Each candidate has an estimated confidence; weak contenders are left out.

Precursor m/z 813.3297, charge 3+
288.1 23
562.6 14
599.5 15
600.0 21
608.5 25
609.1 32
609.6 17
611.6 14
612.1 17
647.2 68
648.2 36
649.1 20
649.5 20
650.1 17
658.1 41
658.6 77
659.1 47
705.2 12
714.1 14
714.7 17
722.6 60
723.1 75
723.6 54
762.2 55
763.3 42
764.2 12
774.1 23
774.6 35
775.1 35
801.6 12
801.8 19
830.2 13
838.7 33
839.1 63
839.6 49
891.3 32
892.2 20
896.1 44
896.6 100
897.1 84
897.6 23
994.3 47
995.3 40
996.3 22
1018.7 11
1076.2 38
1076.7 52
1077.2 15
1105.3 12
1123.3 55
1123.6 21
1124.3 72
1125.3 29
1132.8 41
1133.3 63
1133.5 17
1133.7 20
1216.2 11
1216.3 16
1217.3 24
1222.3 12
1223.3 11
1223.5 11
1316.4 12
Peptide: NTCNHDEDTWVECEDPFDLR
ID confidence: firm
Runners-up: none
Error: +3.5 ppm | Explained intensity: 43% | Source protein: CD5 antigen-like (CD5L, O43866) | Protein positions: 226-245 | Protein's organism: Homo sapiens | Observed mass: 2436.967 Da | Order not fixed by the main ion series: N1-T9, P16-F17
Peak assignments:
ion	m/z
y2	288.1
y5	647.2
y6	762.2
y7	891.3
y8	994.3
y9	1123.3
y10	1222.3
y10 2+	612.1
y11 2+	705.2
b10	1216.3
b10 2+	609.1
b11 2+	658.6
b12 2+	723.1
b13 2+	774.6
b14 2+	839.1
b15 2+	896.6
b17 2+	1018.7
b18 2+	1076.2
b19 2+	1132.8
y9-H2O	1105.3
y5 13C	648.2
y7 13C	892.2
y10 13C	1223.3

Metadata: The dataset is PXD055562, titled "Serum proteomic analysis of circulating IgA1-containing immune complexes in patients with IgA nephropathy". Biological source: Homo sapiens. Protein cleavage by trypsin. Fragmentation by CID; spectra measured on LTQ Orbitrap Velos. MS2 resolution: low (0.5 m/z tolerance).